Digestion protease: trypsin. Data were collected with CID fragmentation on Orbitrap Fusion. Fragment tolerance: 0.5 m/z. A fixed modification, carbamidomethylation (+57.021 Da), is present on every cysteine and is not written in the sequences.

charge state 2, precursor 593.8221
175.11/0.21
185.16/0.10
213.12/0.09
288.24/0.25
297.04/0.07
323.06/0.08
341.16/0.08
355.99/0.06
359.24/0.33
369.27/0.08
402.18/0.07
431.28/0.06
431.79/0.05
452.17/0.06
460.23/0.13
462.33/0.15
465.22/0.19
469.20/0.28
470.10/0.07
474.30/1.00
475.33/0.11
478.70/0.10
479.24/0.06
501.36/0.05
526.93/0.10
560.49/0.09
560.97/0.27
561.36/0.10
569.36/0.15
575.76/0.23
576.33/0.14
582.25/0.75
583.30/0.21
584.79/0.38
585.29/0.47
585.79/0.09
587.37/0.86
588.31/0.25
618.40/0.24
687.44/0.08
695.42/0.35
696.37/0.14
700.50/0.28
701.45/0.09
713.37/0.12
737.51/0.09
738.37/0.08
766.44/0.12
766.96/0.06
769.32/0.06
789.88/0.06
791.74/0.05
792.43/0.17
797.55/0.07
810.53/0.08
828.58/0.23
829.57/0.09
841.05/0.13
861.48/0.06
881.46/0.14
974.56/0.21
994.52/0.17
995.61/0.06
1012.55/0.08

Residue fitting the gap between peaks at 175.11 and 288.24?
They sit 113.13 apart, and that matches leucine or isoleucine (L/I) (residue mass 113.08).

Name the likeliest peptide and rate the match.
#1 ETQQLLDALR (prob. 0.99)

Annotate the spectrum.
175.11	y1
213.12	b2-H2O
288.24	y2
341.16	b3-H2O
359.24	y3 or b3
469.20	b4-H2O
470.10	b4-H2O isotope
474.30	y4
475.33	y4 isotope
569.36	y5-H2O
582.25	b5-H2O
585.29	prec-H2O 2+
587.37	y5
588.31	y5 isotope
695.42	b6-H2O
700.50	y6
701.45	y6 isotope
713.37	b6
828.58	y7
829.57	y7 isotope
881.46	b8-H2O
994.52	b9-H2O
1012.55	b9

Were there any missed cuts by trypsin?
It has none.